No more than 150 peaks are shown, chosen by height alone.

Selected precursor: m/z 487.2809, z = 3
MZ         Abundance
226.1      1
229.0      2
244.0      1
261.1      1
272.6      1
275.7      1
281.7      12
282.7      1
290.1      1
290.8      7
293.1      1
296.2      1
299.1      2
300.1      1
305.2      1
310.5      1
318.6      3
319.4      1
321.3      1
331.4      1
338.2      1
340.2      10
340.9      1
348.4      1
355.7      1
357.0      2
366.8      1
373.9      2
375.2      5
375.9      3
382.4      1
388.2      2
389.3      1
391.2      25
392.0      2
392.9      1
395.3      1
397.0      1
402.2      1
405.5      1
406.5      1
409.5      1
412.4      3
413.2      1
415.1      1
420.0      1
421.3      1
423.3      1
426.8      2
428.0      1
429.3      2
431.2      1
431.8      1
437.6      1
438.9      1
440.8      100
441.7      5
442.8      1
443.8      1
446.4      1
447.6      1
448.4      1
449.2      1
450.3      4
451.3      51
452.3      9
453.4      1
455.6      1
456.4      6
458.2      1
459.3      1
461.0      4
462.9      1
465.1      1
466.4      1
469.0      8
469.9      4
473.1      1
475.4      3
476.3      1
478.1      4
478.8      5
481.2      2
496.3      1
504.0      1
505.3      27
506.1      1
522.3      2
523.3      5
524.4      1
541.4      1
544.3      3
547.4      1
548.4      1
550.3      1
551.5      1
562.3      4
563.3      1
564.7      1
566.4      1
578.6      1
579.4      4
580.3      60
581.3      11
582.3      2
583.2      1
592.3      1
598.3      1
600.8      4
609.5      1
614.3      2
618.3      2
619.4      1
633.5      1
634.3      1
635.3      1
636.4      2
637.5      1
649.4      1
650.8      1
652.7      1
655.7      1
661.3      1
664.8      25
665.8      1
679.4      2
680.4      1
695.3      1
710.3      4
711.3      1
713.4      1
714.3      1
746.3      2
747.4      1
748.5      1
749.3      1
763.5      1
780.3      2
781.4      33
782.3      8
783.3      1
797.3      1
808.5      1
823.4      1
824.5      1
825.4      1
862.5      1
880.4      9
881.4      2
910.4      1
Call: [+304.2071]-FEEAVEK[+304.2071]
Match confidence: 99%
Mods: a TMTpro tag on the N-terminus and a TMTpro tag on K7
Elemental formula: C54[13C]14H108N10[15N]4O20
Monoisotopic mass: 1458.8215 Da
Backbone bonds with an ion: 4 of 6
Organism: Homo sapiens
Matched peaks:
290.8  y2²⁺
340.2  y3²⁺
375.9  y4²⁺
391.2  b4²⁺
440.8  b5²⁺ or y5²⁺
451.3  y1
505.3  b6²⁺ or y6²⁺
562.3  y2-H2O
563.3  y2-H2O 13C
580.3  y2
710.3  b3
711.3  b3 13C
781.4  b4
782.3  b4 13C
880.4  b5
881.4  b5 13C

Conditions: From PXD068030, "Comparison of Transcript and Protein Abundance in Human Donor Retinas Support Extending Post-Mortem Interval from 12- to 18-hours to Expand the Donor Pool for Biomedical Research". Species of origin: Homo sapiens. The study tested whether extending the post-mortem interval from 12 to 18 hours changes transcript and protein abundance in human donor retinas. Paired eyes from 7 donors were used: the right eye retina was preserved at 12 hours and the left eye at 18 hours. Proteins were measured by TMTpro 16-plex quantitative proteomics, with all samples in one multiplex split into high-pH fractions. Experimental condition: material: retina (macular punch inferior to fovea); mixed in multiplex: post-mortem interval 12 h and 18 h, 7 donors; fraction: high pH fraction 22% acetonitrile. Enzyme: trypsin. Acquisition details: instrument Orbitrap Eclipse, fragmentation CID. Fragment m/z values are accurate only to about 0.5.